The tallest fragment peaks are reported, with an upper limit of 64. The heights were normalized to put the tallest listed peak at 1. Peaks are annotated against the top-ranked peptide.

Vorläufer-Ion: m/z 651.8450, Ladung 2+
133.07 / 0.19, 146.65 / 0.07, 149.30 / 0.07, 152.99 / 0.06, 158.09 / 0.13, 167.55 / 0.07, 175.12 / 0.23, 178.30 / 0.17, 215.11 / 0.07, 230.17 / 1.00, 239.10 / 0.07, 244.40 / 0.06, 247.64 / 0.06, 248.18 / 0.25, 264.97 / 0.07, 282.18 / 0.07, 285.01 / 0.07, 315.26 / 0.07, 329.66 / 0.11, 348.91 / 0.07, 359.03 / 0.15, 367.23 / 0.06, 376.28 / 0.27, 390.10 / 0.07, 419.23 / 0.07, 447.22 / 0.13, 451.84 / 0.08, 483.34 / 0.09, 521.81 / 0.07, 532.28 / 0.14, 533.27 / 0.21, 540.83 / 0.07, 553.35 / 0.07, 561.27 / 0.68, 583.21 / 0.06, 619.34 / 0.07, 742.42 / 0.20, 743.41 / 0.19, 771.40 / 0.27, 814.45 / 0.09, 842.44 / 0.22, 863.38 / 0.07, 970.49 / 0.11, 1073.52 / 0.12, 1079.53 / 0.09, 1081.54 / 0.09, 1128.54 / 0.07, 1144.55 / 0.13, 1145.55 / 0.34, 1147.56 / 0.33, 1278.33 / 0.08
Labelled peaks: {"175.12": "y(1) +R", "532.28": "y(5)", "742.42": "y(7) +PL", "447.22": "b(2) +[TMT6plex]-GC[Carbamidomethyl]", "561.27": "b(3) +N", "771.40": "b(5) +PL", "842.44": "b(6) +A", "970.49": "b(7) +Q", "158.09": "y(1)-NH3", "215.11": "y(2)-NH3", "419.23": "a(2)", "533.27": "a(3)", "743.41": "a(5)", "814.45": "a(6)", "282.18": "int PLA", "230.17": "tag ion"}
Ranking:
1. [TMT6plex]-GC[Carbamidomethyl]NPLAQTGR, 99%
Calculated mass: 1301.6713 Da
Mass error: +3.2 ppm
Share of listed intensity explained: 50%
Bond coverage: 6 of 9
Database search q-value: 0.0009
Protein match: Rhophilin-2 (Rhpn2, Q8BWR8)
Location: 24-33

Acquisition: Sample origin: Mus musculus. Sample details: material: spinal cord, Triton X-100 insoluble fraction; extract: 0.5% Triton X-100 insoluble fraction. Digestion: trypsin. These spectra were measured on Orbitrap Fusion Lumos.